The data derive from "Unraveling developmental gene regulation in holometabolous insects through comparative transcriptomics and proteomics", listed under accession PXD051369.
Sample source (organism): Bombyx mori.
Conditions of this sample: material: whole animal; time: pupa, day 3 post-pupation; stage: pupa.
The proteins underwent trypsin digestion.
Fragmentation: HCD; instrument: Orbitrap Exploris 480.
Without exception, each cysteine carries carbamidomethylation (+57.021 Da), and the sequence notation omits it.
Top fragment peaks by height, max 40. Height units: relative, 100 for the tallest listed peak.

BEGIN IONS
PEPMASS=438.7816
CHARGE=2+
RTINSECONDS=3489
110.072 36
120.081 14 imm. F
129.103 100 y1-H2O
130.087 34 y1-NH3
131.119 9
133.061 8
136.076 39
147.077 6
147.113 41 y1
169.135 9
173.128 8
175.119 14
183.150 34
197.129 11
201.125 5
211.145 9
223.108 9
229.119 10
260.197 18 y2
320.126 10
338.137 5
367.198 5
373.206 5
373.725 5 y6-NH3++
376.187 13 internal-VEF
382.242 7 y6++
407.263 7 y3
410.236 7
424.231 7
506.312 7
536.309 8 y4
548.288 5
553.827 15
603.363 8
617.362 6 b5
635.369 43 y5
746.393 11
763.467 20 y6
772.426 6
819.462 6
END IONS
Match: IKVEFIK [99%]
Modifications: none
Monoisotopic mass: 875.5480 Da
Precursor error: +0.7 ppm
Organism: Bombyx mori